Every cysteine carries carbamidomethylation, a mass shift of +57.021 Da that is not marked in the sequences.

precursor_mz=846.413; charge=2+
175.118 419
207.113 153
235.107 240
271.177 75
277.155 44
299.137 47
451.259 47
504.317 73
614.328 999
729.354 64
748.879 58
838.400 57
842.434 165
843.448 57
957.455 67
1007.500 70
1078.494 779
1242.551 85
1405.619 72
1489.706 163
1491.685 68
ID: YAACIRDLDYYLR [confident, 99%]
Elemental formula: C76H114N20O22S; Calculated monoisotopic mass: 1690.8137 Da; Backbone bonds with an ion: 7 of 12; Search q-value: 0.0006; Measured neutral mass: 1690.811 Da; Residues the ladder does not order: Y1-A2, A3-R6, Y11-L12
Peak assignments: y1 175.12, y3 451.26, y4 614.33, y5 729.35, y6 842.43, y7 957.46, b2 235.11, b9 1078.49, y2-17 271.18, a2 207.11, int(YL) 277.16

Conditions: Conditions of this sample: organism: Trichodesmium; material: colonies of mixed morphology; setting: open ocean surface, subtropical Atlantic; extract: SDS protein extract, tryptic digest. Proteins were subjected to digestion with trypsin. Analysis was carried out on Q Exactive HF.